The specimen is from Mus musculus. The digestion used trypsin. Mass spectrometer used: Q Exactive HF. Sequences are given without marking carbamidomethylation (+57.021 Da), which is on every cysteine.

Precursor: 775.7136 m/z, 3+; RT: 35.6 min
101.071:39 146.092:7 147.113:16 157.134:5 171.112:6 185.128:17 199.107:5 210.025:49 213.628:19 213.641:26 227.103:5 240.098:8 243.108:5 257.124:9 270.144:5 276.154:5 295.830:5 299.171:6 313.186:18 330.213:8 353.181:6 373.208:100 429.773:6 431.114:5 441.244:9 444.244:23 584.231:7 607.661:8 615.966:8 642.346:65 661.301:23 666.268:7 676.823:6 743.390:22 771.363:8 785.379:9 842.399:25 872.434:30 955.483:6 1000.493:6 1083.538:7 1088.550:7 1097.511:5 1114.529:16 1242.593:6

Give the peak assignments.
y1: 147.113
y2: 276.154
y3: 373.208
y4: 444.244
y6: 642.346
y7: 743.390
y8: 872.434
y9: 1000.493
y10: 1114.529
y11: 1242.593
b2: 185.128
b3: 313.186
b4: 441.244
b8: 785.379
b9: 842.399
b10: 955.483
b11: 1083.538
y10-NH3: 1097.511
y12-H2O^2+: 676.823
a2: 157.134
internal GL: 171.112
internal TP: 199.107
internal PE: 227.103
internal QN: 243.108
internal QQ: 257.124
internal PTA: 270.144
internal GLQ: 299.171
Imm-Q: 101.071

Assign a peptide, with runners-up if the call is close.
  IAQQSEGAGLQQNQETPTAPEK, 0.99

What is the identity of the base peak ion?
Ion: y3. m/z: 373.208. Corresponds to the last 3 residues (PEK), charge 1+.

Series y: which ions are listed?
y1, y2, y3, y4, y6, y7, y8, y9, y10 and y11.

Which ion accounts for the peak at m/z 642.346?
The ion at m/z 642.346 is y6, corresponding to the last 6 residues (PTAPEK), charge 1+.

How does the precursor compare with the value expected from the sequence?
Theoretical m/z 775.7154; mass error -2.3 ppm.